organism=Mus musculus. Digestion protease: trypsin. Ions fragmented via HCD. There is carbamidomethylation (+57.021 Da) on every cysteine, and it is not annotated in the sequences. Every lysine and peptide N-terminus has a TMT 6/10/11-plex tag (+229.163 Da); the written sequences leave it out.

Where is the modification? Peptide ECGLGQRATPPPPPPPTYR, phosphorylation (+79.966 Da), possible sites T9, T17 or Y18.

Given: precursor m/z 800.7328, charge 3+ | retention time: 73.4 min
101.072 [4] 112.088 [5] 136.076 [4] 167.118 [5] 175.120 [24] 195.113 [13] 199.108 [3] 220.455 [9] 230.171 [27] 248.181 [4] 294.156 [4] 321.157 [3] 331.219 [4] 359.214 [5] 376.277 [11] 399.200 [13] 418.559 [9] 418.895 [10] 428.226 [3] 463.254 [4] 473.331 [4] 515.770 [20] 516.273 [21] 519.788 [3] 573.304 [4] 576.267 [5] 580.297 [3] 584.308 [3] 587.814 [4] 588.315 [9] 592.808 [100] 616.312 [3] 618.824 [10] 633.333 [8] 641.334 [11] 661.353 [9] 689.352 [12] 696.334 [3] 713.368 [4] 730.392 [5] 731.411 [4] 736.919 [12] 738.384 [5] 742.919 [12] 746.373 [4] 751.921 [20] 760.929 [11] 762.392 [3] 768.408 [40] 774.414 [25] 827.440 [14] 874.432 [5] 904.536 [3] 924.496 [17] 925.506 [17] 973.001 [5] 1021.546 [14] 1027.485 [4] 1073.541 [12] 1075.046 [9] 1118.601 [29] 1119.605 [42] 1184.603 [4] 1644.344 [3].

The site is T9: ECGLGQRAT(+79.97)PPPPPPPTYR. The ion evidence from y7 at 827.440, y8 at 924.496 and y10 at 1118.601 matches a modified T9 and not a modification on T17. The signal assigned to y7 at 827.440, y8 at 924.496 and y10 at 1118.601 is compatible with T9 and not with Y18.

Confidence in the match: firm, 99%
Annotated peaks: y1 (175.120) | y5 (633.333) | y6 (730.392) | y7 (827.440) | y8 (924.496) | y9 (1021.546) | y10 (1118.601) | b1 (359.214) | b3 (576.267) | b4 (689.352) | b5 (746.373) | b6 (874.432) | b7(2+) (515.770) | y2-17 (321.157) | y5-17 (616.312) | y6-17 (713.368) | b9-98 (1184.603) | b9-98(2+) (592.808) | b10-98(2+) (641.334) | b12-98(2+) (738.384) | a1 (331.219) | a4 (661.353) | int PP-28 (167.118) | int PP (195.113) | int PT (199.108) | immonium Q (101.072) | immonium R-17 (112.088) | immonium Y (136.076) | tag ion (230.171) | b7(2+) 13C (516.273) | y8 13C (925.506)